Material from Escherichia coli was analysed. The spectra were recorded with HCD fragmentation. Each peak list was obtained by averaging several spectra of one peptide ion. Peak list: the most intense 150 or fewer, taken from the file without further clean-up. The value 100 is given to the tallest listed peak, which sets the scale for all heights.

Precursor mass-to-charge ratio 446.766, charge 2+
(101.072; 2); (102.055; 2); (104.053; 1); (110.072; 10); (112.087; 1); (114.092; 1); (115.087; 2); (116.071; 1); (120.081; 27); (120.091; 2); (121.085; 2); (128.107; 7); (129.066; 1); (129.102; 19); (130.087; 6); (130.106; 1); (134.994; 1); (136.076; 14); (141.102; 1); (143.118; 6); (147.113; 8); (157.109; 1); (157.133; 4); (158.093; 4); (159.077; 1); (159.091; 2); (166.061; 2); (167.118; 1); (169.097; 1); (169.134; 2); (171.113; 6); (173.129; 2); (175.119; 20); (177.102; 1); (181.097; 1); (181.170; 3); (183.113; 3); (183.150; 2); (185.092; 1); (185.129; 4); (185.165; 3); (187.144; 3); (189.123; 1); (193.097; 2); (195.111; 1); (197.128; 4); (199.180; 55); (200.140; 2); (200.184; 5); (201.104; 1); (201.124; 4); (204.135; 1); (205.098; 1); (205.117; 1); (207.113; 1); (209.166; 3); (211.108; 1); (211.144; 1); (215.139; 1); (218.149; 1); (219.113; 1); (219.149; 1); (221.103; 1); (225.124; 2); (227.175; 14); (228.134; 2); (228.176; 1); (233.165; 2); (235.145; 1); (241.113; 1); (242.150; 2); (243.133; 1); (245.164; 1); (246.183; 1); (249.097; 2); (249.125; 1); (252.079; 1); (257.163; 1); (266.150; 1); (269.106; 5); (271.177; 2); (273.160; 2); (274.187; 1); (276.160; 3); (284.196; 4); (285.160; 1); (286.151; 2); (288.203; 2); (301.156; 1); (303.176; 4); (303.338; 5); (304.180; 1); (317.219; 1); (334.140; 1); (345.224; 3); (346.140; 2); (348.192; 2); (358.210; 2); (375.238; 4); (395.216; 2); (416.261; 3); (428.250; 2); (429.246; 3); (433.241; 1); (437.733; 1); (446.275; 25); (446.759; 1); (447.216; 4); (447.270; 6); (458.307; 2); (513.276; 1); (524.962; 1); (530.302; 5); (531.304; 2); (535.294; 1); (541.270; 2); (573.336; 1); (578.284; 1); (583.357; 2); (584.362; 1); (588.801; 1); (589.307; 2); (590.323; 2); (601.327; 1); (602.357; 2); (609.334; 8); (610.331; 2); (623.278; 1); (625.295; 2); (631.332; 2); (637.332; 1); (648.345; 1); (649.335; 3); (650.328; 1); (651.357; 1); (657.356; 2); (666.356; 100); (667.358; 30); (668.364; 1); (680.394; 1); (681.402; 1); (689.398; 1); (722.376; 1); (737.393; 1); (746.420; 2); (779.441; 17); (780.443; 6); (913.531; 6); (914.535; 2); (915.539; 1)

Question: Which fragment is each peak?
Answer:
| m/z | ion |
|---|---|
| 666.356 | y6 |
| 199.180 | a2 |
| 667.358 | y6 iso1 |
| 175.119 | y1 |
| 779.441 | y7 |
| 136.076 | imm(Y) |
| 227.175 | b2 |
| 609.334 | y5 |
| 780.443 | y7 iso1 |
| 171.113 | internal-LG |
| 143.118 | internal-LG-CO |
| 200.184 | a2 iso1 |
| 284.196 | b3 |
| 201.124 | internal-SL |
| 375.238 | y3 |
| 158.093 | y1-NH3 |
| 649.335 | y6-NH3 |
| 183.113 | internal-SL-H2O |
| 209.166 | b2-H2O |
| 429.246 | b4-H2O |
| 358.210 | y3-NH3 |
| 271.177 | y2-NH3 |
| 610.331 | y5 iso1 |
| 288.203 | y2 |
| 173.129 | internal-SL-CO |
| 648.345 | y6-H2O |
| 228.176 | b2 iso1 |
| 112.087 | imm(R-NH3) |
| 668.364 | y6 iso2 |
| 650.328 | y6-NH3 iso1 |
| 159.077 | internal-AS |
| 157.109 | y1-H2O |

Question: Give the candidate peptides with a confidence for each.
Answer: LLGYASLR 99%

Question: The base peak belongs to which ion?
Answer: The peak at m/z 666.356 is y6: the last 6 residues (GYASLR), charge 1+.

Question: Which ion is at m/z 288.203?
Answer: It is y2 at m/z 288.203: the last 2 residues (LR), charge 1+.